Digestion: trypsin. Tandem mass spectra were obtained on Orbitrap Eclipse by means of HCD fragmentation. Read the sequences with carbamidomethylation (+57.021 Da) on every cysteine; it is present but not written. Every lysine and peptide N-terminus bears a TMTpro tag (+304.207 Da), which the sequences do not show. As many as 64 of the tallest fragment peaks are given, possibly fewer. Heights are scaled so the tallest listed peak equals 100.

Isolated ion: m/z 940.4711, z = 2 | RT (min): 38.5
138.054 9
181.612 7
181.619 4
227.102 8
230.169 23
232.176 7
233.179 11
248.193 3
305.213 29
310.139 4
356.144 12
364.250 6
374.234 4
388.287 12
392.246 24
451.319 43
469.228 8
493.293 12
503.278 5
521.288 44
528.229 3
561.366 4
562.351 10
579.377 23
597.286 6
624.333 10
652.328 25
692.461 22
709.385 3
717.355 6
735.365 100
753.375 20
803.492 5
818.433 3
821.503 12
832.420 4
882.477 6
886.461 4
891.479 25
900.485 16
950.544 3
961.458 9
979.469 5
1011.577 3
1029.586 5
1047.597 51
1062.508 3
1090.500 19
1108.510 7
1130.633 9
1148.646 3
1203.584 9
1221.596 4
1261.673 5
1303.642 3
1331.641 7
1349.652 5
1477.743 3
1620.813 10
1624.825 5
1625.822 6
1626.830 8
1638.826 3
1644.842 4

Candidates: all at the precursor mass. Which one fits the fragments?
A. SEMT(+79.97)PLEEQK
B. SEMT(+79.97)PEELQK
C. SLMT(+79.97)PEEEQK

SEMT(+79.97)PEELQK, candidate B.

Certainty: firm, 99%
Identified fragments: y1 at 451.319, y2 at 579.377, y3 at 692.461, y4 at 821.503, y5 at 950.544, y6 at 1047.597, b1 at 392.246, b2 at 521.288, b3 at 652.328, y2-H2O at 561.366, y2-NH3 at 562.351, y4-H2O at 803.492, y6-H2O at 1029.586, y7-H3PO4 at 1130.633, y8-H3PO4 at 1261.673, b2-H2O at 503.278, b4-H3PO4 at 735.365, b5-H3PO4 at 832.420, b6-H3PO4 at 961.458, b7-H3PO4 at 1090.500, b8-H3PO4 at 1203.584, b9-H3PO4 at 1331.641, a1 at 364.250, a2 at 493.293, a3 at 624.333, precursor-H3PO4^2 at 891.479, int(PE) at 227.102, int(PEE) at 356.144, int(PEEL) at 469.228, int(PEELQ) at 597.286, intact tag at 305.213